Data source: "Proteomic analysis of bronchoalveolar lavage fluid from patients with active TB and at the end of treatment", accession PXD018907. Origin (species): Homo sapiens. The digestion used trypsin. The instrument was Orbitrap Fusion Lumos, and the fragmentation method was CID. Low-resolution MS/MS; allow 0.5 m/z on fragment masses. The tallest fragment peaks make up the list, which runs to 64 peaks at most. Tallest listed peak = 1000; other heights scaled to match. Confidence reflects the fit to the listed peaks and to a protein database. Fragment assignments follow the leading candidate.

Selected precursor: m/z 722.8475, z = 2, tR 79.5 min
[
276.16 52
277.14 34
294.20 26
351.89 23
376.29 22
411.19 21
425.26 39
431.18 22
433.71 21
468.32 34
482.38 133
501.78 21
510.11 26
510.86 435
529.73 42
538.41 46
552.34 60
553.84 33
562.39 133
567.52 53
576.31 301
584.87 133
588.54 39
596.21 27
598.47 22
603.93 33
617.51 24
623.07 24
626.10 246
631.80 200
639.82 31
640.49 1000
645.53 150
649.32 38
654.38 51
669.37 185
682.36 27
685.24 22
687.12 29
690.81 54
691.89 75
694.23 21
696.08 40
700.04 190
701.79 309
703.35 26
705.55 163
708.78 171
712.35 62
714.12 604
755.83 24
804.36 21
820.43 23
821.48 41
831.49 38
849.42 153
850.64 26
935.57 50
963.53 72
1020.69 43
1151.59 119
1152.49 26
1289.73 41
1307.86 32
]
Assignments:
m/z 294.20: y2 +QF
m/z 425.26: y3 +M
m/z 482.38: y4 +G
m/z 596.21: y5 +N
m/z 820.43: y7 +SH
m/z 712.35: b4
m/z 849.42: b5 +H
m/z 963.53: b6 +N
m/z 1020.69: b7 +G
m/z 510.86: b7²⁺
m/z 1151.59: b8 +M
m/z 576.31: b8²⁺
m/z 640.49: b9²⁺ +Q
m/z 276.16: y2-H2O
m/z 831.49: b5-H2O
m/z 821.48: a5
m/z 935.57: a6
m/z 714.12: precursor-H2O²⁺
m/z 1152.49: b8 isotope
Call: (+229.16)-FFTSHNGMQF
ID confidence: confident
Other candidates: -
Molecular formula: C64[13C]4H94N15[15N]O17S
Precursor mass error: -0.3 ppm
Backbone bonds with an ion: 7 of 9
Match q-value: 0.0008
Peptide ends: one end was not made by the enzyme
Order not fixed by the main ion series: F1-T3